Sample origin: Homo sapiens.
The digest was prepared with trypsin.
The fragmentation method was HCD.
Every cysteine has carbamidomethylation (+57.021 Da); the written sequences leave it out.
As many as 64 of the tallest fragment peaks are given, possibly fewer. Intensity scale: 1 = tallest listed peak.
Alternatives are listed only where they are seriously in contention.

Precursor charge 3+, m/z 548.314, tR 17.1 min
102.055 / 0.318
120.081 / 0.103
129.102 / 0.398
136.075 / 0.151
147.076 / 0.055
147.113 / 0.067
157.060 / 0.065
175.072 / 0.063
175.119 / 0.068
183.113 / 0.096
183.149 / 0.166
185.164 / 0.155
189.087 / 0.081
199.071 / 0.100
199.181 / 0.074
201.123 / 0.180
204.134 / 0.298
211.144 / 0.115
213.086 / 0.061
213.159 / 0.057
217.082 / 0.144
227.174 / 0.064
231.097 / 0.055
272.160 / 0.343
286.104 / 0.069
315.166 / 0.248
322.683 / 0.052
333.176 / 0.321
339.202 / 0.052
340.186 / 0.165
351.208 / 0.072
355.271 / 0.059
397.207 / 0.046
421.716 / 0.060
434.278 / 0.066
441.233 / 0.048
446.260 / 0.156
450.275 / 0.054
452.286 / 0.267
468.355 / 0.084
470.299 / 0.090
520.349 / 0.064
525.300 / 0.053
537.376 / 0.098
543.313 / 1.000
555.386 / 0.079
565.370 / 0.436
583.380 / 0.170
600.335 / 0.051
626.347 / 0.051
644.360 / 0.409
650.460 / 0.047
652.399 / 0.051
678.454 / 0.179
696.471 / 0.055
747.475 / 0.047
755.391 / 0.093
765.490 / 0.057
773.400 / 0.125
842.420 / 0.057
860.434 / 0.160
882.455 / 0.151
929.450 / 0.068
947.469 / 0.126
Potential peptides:
1) EVKLLLSSETPIEGK 99%
Modifications: none
Formula: C73H127N17O25
Monoisotopic mass: 1641.9189 Da
Explained intensity: 84%
From protein: Adipocyte plasma membrane-associated protein (APMAP, Q9HDC9)
Location: 181-195
Peak labels: 543.313 -> y5; 565.370 -> b5-H2O; 644.360 -> y6; 129.102 -> y1-H2O; 272.160 -> y5(2+); 333.176 -> y3; 102.055 -> a1; 204.134 -> y2; 452.286 -> b4-H2O; 315.166 -> y3-H2O; 201.123 -> a2; 678.454 -> b6-H2O; 583.380 -> b5; 183.149 -> int(PI-CO); 340.186 -> b3-NH3; 860.434 -> y8; 446.260 -> y4; 217.082 -> int(SE); 947.469 -> y9; 773.400 -> y7; 211.144 -> int(PI); 199.071 -> int(SE-H2O); 755.391 -> y7-H2O; 470.299 -> b4; 468.355 -> int(KLLL); 189.087 -> int(SE-CO); 555.386 -> a5; 199.181 -> int(LL-CO); 929.450 -> y9-H2O; 147.113 -> y1; 157.060 -> int(SS-H2O); 227.174 -> int(LL); 175.072 -> int(SS); 213.086 -> int(ET-H2O); 421.716 -> y8-H2O(2+); 355.271 -> int(KLL); 765.490 -> b7-H2O; 842.420 -> y8-H2O; 696.471 -> b6; 231.097 -> int(ET); 147.076 -> int(SS-CO); 525.300 -> y5-H2O; 339.202 -> b3-H2O; 322.683 -> y6(2+); 626.347 -> y6-H2O; 441.233 -> int(ETPI); 397.207 -> int(PIEG)